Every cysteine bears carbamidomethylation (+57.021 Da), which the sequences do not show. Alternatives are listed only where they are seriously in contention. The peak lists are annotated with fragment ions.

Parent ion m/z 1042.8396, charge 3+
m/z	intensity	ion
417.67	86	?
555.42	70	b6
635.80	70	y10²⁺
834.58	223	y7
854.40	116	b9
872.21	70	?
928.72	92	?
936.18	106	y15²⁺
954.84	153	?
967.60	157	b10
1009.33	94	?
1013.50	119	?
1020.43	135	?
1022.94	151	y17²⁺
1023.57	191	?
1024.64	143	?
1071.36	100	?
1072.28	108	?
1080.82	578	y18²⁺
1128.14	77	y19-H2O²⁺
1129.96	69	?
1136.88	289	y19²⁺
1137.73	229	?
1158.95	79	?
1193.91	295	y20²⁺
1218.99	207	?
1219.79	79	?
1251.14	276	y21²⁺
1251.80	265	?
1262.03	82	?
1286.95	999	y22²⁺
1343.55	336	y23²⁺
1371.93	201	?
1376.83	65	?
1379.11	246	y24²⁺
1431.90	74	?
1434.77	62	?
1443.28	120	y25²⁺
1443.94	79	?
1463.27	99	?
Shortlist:
- AAVEAIADLIDSSELNEDYCIPGPFDK[Label:13C(6)15N(2)]R[Label:13C(6)15N(4)] (confidence 90%)
Modifications: a heavy SILAC label on K27 and a heavy SILAC label on R28
Elemental formula: C123[13C]12H210N28[15N]6O48S
Calculated mass: 3125.4982 Da
Explained intensity: 59%
Neutral mass: 3125.497 Da

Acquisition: Sample source (organism): Staphylococcus aureus subsp. aureus str. Newman. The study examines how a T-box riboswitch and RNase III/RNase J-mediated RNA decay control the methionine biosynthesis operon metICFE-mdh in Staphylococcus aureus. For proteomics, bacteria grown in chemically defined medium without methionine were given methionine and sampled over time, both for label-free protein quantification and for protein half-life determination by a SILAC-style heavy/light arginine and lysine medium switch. The sample: strain: Newman; material: cells; medium: chemically defined medium without methionine; treatment: methionine addition after methionine deprivation; dose: 10 mM methionine. Proteolysis was carried out with trypsin. Fragment tolerance: 0.5 m/z.